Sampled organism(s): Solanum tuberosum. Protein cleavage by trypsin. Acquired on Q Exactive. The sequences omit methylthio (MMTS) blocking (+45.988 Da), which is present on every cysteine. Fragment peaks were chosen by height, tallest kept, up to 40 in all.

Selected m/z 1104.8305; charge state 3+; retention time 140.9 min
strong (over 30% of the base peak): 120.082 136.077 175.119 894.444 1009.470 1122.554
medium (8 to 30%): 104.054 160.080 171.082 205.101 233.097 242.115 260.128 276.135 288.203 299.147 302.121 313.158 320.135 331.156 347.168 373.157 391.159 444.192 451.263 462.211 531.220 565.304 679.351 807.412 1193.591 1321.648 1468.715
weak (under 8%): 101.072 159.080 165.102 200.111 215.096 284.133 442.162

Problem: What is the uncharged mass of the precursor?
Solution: First m/z − 1.00728, then × 3: 3311.470 Da.

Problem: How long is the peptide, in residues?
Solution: Residue count: 29.

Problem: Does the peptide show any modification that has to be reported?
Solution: None to report.

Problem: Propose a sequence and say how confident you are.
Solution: MTSAASSYMTDYYLSTAFQALDSQNNYLR
Conf.: 0.99
Could also be: none

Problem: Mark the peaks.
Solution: immonium Q = 101.072, immonium M = 104.054, immonium F = 120.082, immonium Y = 136.077, y1 = 175.119, a2 = 205.101, b2 = 233.097, internal FQ = 276.135, y2 = 288.203, b3-H2O = 302.121, internal AFQ = 347.168, b4-H2O = 373.157, internal DYY = 442.162, b5-H2O = 444.192, y3 = 451.263, b6-H2O = 531.220, y4 = 565.304, y5 = 679.351, y6 = 807.412, y7 = 894.444, y8 = 1009.470, y9 = 1122.554, y10 = 1193.591, y11 = 1321.648, y12 = 1468.715

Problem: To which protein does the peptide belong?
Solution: Patatin-T5 (P15478), residues 290 to 318 (shared; other genes: 3).

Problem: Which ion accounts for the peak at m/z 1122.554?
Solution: It is y9 at m/z 1122.554: the last 9 residues (LDSQNNYLR), charge 1+.

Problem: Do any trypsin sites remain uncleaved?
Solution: No.

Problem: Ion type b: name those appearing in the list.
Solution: b2.